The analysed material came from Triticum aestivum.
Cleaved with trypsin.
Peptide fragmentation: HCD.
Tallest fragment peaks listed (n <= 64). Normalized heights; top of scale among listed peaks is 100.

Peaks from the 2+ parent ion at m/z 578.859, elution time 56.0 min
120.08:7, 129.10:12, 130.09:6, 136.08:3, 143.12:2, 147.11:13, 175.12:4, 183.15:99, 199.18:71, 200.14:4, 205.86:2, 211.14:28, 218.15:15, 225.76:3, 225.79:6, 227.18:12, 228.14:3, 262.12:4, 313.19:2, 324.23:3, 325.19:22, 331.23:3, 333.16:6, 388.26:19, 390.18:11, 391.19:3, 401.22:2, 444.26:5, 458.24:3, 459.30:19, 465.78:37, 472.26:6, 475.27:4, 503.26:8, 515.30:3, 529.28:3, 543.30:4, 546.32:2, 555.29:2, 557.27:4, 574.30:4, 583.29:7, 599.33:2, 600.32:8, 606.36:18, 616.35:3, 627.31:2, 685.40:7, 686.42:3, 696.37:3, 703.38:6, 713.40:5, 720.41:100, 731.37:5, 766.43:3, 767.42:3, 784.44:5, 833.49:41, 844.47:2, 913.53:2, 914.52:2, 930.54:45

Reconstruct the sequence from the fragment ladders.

Precursor at m/z 578.859 and 2+, hence neutral mass 1155.703 Da.

y ions: C-terminus first, starting mass water plus a proton (19.018):
y1 147.11: +128.09 = K
y2 218.15: +71.04 = A
y3 331.23: +113.08 = L/I
y4 388.26: +57.03 = G
y5 459.30: +71.04 = A
y6 606.36: +147.06 = F
y7 720.41: +114.05 = N
y8 833.49: +113.08 = L/I
y9 930.54: +97.05 = P
Step from the final y ion to the whole peptide (MH+): 226.17 = possibly L/I + L/I

b ladder as read from the N-terminus, with a proton (1.007) as the base:
b2 227.18: +226.17 = possibly L/I + L/I
b3 324.23: +97.05 = P

Partial sequence: {226.17}PLNFAGLAK. I and L are not distinguished.

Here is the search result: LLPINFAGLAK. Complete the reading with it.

226.17 = LL (calculated 226.168)
Its calculated mass is 1155.702 Da, and the precursor gives 1155.703.

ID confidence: 99%
Peak assignments:
120.08,immonium F
129.10,y1-H2O
130.09,y1-NH3
147.11,y1
183.15,int LP-CO
199.18,a2
200.14,y2-H2O
211.14,int LP
218.15,y2
227.18,b2
228.14,int IN
262.12,int NF
313.19,int AGLA
324.23,b3
325.19,int PIN
331.23,y3
333.16,int NFA
388.26,y4
390.18,int NFAG
459.30,y5
465.78,y9^2+
472.26,int PINF
543.30,int PINFA
600.32,int PINFAG
606.36,y6
703.38,y7-NH3
720.41,y7
833.49,y8
930.54,y9